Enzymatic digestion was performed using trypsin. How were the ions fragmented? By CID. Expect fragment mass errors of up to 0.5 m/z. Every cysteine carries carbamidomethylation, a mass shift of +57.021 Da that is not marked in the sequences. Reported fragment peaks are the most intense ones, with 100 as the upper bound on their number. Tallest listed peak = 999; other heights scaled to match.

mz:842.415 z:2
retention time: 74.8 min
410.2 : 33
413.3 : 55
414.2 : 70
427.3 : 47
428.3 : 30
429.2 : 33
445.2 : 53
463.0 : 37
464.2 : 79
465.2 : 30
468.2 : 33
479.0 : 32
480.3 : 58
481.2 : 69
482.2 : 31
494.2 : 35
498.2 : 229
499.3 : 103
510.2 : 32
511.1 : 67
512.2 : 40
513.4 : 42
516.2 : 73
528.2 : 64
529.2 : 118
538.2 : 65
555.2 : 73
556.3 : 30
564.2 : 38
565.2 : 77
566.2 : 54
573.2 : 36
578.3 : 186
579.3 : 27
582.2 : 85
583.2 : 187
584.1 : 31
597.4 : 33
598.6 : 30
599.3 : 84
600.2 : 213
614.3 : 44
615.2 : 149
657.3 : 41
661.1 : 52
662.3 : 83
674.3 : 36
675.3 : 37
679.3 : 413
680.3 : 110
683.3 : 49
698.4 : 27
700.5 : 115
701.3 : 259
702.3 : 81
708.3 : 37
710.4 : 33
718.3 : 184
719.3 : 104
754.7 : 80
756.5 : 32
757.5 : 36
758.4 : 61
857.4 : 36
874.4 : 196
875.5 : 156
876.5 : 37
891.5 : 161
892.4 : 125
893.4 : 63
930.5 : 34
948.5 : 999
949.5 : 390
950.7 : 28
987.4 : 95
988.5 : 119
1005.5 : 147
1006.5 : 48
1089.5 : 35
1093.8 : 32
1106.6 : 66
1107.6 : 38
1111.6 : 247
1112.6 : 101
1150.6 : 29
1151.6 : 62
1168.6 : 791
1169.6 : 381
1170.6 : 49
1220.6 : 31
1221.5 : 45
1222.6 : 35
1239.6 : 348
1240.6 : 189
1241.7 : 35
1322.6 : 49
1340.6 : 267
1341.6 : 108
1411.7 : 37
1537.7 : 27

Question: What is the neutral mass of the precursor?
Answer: 1682.815 Da, the result of (m/z minus 1.00728) times 2.

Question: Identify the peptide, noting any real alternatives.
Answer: GTNATAGYGVITNTTDK (confidence 0.99)

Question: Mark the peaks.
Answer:
y9: 948.5
y11: 1168.6
y6: 679.3
y9 iso1: 949.5
y11 iso1: 1169.6
y12: 1239.6
y13: 1340.6
y10: 1111.6
b6-H2O: 498.2
b10-H2O or y8-NH3: 874.4
y12 iso1: 1240.6
y5: 578.3
b8-H2O: 718.3
y8: 891.5
b11: 1005.5
b11-NH3: 988.5
y6 iso1: 680.3
y13 iso1: 1341.6
y10 iso1: 1112.6
b11-H2O: 987.4
y6-NH3: 662.3
y4: 464.2
b6: 516.2
b7-H2O: 555.2
b12: 1106.6
y11-NH3: 1151.6
b5: 445.2
y13-H2O: 1322.6
b11 iso1: 1006.5
y12-H2O: 1221.5
b12 iso1: 1107.6
a8: 708.3
y14: 1411.7
b7: 573.2
b12-NH3: 1089.5
y9-H2O: 930.5
b13: 1220.6
y4 iso1: 465.2
y11-H2O: 1150.6
b16: 1537.7
y5 iso1: 579.3

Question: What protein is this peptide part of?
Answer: Copper chaperone PCu(A)C (B9G79_03245, A0A1Z3N5A8, Bdellovibrio bacteriovorus), residues 37 to 53.

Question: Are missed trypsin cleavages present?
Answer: It has none.